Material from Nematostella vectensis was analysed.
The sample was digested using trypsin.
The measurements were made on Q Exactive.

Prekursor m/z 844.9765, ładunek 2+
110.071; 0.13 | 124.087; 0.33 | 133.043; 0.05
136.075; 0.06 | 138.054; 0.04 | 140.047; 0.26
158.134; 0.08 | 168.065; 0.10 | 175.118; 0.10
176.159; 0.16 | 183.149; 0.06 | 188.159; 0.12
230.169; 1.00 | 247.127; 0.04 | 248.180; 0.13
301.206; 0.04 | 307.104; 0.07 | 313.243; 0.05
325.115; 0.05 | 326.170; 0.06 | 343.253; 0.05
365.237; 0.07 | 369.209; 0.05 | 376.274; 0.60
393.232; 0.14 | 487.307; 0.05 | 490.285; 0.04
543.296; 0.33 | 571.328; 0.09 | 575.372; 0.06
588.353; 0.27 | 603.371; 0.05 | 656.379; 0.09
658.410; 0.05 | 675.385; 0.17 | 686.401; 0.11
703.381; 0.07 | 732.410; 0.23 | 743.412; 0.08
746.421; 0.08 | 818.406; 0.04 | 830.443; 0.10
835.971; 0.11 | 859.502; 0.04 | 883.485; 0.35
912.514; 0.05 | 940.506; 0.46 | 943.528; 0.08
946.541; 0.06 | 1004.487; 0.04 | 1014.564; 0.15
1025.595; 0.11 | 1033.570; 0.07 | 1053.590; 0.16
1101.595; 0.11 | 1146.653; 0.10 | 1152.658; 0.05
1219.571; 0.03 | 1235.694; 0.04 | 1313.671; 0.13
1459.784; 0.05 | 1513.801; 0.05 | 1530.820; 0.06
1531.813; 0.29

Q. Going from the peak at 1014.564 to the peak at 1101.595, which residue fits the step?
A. Spacing 87.031 -> serine (S), residue mass 87.032.

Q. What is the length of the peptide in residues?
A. Length: 12 residues.

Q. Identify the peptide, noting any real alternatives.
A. (tmt)-PTDLSSLASPDK(tmt)
How sure: secure
Also possible: nothing close

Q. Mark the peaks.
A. 230.17 is whole tag, 376.27 is y1, 543.30 is b3, 588.35 is y3, 675.39 is y4, 1014.56 is b8, 1313.67 is b11, 1101.60 is b9, 835.97 is parent-H2O 2+, 1146.65 is y9, 830.44 is b6, 656.38 is b4, 571.33 is y3-NH3, 943.53 is b7, 743.41 is b5, 746.42 is y5, 1033.57 is y8, 946.54 is y7, 369.21 is int LASP, 859.50 is y6

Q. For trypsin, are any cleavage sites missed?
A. No missed sites.

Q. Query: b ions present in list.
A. b3, b4, b5, b6, b7, b8, b9 and b11.

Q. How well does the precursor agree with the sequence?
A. Theoretical m/z = 844.9772, thus error = -0.8 ppm.